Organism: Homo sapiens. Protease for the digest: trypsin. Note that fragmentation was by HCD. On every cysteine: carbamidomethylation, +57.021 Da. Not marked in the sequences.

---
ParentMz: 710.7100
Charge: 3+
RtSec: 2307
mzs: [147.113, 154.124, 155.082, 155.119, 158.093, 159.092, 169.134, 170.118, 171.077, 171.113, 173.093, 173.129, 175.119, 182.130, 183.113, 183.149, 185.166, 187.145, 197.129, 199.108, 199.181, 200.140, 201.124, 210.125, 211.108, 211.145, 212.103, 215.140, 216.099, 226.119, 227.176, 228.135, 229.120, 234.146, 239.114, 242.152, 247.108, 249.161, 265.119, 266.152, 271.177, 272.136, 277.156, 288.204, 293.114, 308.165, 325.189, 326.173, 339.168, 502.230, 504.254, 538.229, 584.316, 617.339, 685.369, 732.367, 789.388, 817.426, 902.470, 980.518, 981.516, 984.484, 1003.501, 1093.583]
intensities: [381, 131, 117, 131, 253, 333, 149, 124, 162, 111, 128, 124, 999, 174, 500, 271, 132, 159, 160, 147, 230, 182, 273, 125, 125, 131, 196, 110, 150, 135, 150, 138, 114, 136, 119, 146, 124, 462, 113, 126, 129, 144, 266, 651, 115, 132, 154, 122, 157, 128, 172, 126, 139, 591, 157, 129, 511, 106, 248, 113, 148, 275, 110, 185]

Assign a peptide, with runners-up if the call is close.
#1 YLVAHTSETLLLGDLNTNR | firm, 99%

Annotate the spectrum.
y1-NH3+ at 158.093; y1+ at 175.119; a2+ at 249.161; y2-NH3+ at 272.136; b2+ at 277.156; y4+ at 504.254; b5+ at 584.316; y5+ at 617.339; b6+ at 685.369; y6+ at 732.367; y7+ at 789.388; y8+ at 902.470; b9-H2O+ at 984.484

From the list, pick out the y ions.
y1, y4, y5, y6, y7 and y8.

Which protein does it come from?
Intraflagellar transport protein 172 homolog (IFT172, Q9UG01), residues 368 to 386.

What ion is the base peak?
The signal at m/z 175.119 is annotated y1+: the last residue (R), charge 1+.

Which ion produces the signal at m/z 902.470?
The peak at m/z 902.470 is assigned to y8+, which represents the last 8 residues (LGDLNTNR), charge 1+.